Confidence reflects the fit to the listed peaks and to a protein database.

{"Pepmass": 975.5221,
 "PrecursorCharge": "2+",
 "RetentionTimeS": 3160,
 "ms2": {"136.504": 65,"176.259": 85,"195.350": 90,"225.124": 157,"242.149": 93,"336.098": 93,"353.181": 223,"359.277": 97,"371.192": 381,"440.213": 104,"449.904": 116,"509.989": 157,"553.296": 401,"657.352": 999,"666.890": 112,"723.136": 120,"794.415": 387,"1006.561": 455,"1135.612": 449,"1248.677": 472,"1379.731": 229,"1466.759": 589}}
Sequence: ELQLSMLEIVHPGQVEK
How sure: confident
Alternatives: none in contention
Modified residues: none | Monoisotopic mass: 1949.0292 Da | Precursor mass error: +0.2 ppm | Intensity explained: 82% | Source protein: IQ calmodulin-binding motif-containing protein 1 (IQCB1, Q15051) | Residues: 365-381 | Taxon: Homo sapiens | Observed mass: 1949.030 Da
Marked peaks: [(657.352, "y6"), (794.415, "y7"), (1006.561, "y9"), (1135.612, "y10"), (1248.677, "y11"), (1379.731, "y12"), (1466.759, "y13"), (371.192, "b3"), (225.124, "b2-H2O"), (353.181, "b3-H2O"), (553.296, "b5-H2O"), (242.149, "internal LQ")]

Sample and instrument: The sample comes from Homo sapiens. enzyme=trypsin. Peptide fragmentation: HCD.